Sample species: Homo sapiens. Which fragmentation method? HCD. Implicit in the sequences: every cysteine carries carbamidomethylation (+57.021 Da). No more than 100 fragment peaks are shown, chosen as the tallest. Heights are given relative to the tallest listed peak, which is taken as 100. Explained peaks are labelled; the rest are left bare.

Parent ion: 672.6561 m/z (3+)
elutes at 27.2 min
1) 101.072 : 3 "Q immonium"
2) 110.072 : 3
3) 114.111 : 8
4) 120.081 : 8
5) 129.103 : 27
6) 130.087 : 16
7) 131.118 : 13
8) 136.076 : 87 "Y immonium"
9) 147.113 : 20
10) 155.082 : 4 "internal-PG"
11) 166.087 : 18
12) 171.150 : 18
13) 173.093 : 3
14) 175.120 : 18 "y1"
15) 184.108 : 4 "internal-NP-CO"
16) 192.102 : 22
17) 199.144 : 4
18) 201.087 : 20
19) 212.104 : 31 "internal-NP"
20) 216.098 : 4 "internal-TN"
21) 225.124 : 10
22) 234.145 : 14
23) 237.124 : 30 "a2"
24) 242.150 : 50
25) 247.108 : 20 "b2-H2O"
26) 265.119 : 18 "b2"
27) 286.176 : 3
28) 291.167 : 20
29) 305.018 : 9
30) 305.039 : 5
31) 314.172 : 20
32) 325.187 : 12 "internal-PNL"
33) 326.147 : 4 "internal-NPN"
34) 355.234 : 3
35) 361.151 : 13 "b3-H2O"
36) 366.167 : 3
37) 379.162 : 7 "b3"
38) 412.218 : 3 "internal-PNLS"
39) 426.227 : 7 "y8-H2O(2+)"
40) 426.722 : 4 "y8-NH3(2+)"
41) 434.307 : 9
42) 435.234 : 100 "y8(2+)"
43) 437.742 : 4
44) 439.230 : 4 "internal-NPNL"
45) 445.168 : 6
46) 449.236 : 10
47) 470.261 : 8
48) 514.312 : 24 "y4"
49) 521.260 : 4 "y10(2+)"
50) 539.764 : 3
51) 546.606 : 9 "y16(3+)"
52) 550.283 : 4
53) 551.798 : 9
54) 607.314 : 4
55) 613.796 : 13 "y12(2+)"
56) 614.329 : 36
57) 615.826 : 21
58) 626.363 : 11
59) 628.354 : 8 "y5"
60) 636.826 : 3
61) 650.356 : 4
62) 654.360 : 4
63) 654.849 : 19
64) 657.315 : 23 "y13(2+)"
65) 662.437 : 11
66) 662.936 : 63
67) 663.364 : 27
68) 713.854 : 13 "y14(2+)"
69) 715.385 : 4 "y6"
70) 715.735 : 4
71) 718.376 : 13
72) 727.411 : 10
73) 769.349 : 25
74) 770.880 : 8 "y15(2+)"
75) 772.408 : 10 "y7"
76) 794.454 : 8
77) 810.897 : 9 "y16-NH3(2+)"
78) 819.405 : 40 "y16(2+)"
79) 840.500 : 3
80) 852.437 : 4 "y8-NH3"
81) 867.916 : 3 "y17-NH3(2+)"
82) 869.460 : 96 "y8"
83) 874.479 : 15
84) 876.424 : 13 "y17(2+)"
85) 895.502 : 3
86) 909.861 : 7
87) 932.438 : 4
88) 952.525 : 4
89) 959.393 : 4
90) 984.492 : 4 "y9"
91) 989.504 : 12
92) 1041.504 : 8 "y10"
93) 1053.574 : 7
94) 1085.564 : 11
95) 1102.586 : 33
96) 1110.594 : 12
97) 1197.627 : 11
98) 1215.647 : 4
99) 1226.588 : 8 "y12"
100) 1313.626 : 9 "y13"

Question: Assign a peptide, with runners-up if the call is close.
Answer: YTNPNLSGQGDPGSNPNKR
How sure: confident
Close rivals: nothing close
Probable co-eluting peptide: IQIDRPATGTGSK (2+, m/z 672.37): y1 147.113 | y2 234.145 | b2 242.150 | y3 291.167 | b3 355.234 | y5 449.236 | b4 470.261 | y6 550.283 | b5 626.363 | y8 718.376 | b7 794.454 | y9 874.479 | b8 895.502 | b9 952.525 | y10 989.504 | b10 1053.574 | y11 1102.586 | b11 1110.594 | b12 1197.627